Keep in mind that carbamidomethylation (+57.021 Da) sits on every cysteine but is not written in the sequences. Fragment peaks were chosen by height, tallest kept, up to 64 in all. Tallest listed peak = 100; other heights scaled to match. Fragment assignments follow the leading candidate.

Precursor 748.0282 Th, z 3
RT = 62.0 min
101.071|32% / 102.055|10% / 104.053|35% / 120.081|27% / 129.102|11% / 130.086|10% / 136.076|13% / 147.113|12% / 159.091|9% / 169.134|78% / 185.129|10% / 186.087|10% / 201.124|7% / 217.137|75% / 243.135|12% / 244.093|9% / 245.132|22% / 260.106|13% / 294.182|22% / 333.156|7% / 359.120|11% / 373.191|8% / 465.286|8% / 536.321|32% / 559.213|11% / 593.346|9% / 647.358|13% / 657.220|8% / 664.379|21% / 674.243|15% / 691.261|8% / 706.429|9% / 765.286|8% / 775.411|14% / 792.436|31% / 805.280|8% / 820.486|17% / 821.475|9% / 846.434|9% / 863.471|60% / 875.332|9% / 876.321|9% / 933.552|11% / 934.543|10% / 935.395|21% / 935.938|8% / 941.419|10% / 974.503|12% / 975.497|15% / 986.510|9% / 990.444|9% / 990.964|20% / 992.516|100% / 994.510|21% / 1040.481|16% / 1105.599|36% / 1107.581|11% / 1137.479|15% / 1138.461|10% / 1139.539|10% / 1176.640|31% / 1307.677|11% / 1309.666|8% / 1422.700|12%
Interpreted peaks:
101.071 imm. Q
102.055 imm. E
104.053 imm. M
120.081 imm. F
217.137 a2
245.132 b2
333.156 QGF internal
359.120 NED internal
373.191 b3
935.395 b8
975.497 y8-NH3
990.964 y17-NH3²⁺
1137.479 b10
1176.640 y10
1307.677 y11
Call: LMQGFNEDMAIEAQ(deam)QKFKI
Match probability: 15%
Other possibilities: LMQGFNEDMAIEAQQ(deam)KFKI [10%]; LMQGFNEDMAIEAQQKFKI with an M+1 precursor [10%]; LMQGFN(deam)EDMAIEAQQKFKI [5%]; something else [60%]
Measured neutral mass: 2241.063 Da

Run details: Species: Homo sapiens. The sample: extract: diGly (K-epsilon-GG) ubiquitin remnant enrichment; method: triplex SILAC (light/medium/heavy), basic reversed-phase fractionation, Q Exactive; silac mix: light DMSO, medium lenalidomide 1 uM, heavy lenalidomide 10 uM; fraction: 1. The peptide ions were fragmented by HCD.